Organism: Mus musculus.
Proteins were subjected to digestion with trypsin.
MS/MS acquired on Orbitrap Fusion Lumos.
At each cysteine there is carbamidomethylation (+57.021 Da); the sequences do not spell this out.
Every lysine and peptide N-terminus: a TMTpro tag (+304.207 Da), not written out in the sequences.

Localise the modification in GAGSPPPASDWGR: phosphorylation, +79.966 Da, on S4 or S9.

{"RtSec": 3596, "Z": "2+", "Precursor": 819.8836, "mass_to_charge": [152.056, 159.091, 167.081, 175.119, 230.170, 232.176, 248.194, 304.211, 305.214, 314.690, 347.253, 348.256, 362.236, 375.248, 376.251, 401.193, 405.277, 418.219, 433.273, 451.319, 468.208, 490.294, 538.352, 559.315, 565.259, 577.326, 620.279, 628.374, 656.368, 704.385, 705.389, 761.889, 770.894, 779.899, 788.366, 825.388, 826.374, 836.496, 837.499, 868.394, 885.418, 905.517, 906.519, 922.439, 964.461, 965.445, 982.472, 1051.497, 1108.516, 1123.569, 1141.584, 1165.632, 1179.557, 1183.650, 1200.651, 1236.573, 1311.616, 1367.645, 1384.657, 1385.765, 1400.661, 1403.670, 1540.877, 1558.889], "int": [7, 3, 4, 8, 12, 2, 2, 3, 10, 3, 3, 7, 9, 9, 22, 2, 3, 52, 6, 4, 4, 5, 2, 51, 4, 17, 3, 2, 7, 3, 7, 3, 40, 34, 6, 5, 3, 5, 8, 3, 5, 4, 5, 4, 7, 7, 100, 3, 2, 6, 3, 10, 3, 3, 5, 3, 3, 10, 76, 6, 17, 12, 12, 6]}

There is a fit between y7 at 788.366, y8 at 885.418 and y9 at 982.472 and S4, and none between y7 at 788.366, y8 at 885.418 and y9 at 982.472 and S9. It sits on S4: GAGS[Phospho]PPPASDWGR.

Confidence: firm, 99%
Peak assignments: W immonium = 159.091, y1 = 175.119, intact tag = 305.214, b1 = 362.236, y3-NH3 = 401.193, a2 = 405.277, y3 = 418.219, b2 = 433.273, internal PPASD = 468.208, b3 = 490.294, b4-H3PO4 = 559.315, internal PPPASD = 565.259, y5 = 620.279, b5-H3PO4 = 656.368, precursor-H3PO4²⁺ = 770.894, y7 = 788.366, y8-NH3 = 868.394, y8 = 885.418, y9-H2O = 964.461, y9-NH3 = 965.445, y9 = 982.472, y10-H3PO4 = 1051.497, y11-H3PO4 = 1108.516, b10-H3PO4 = 1123.569, y12-H3PO4 = 1179.557